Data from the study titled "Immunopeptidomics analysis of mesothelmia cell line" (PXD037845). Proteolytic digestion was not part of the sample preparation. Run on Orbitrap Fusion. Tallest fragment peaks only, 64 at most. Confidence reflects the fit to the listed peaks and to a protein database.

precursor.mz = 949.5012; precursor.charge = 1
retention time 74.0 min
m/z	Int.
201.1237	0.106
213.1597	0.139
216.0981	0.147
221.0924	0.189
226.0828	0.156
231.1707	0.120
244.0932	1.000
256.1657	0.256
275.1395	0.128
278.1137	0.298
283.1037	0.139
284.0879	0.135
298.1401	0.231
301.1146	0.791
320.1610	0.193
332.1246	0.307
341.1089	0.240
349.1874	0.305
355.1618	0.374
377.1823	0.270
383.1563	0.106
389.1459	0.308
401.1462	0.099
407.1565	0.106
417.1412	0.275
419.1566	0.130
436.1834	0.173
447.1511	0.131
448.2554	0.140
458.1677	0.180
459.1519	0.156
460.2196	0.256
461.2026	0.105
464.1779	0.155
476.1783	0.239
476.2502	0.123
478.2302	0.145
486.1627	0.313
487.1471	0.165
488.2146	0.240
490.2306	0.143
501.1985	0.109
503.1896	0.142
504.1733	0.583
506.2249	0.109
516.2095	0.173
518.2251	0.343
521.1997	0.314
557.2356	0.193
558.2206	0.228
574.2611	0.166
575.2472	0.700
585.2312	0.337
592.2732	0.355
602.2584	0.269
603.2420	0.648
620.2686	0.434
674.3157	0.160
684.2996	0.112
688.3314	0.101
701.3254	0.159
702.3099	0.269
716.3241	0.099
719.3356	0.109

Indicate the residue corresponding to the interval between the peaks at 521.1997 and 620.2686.
The gap equals 99.0689 and corresponds to valine (V), which has a residue mass of 99.0684.

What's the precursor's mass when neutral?
948.494 Da. Working: subtract the proton mass 1.00728 from the m/z, then multiply by 1.

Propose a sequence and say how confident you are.
NEGYGVVLV [very strong]

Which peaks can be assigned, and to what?
y2-H2O (213.16); a2 (216.10); y2 (231.17); b2 (244.09); internal GVV (256.17); internal GYG (278.11); b3 (301.11); internal YGV (320.16); internal GYGV (377.18); internal EGYG (407.16); a4 (436.18); b4-NH3 (447.15); b4 (464.18); b5-H2O (503.19); b5-NH3 (504.17); b5 (521.20); a6 (592.27); b6-H2O (602.26); b6-NH3 (603.24); b6 (620.27); b7-H2O (701.33); b7-NH3 (702.31); b7 (719.34)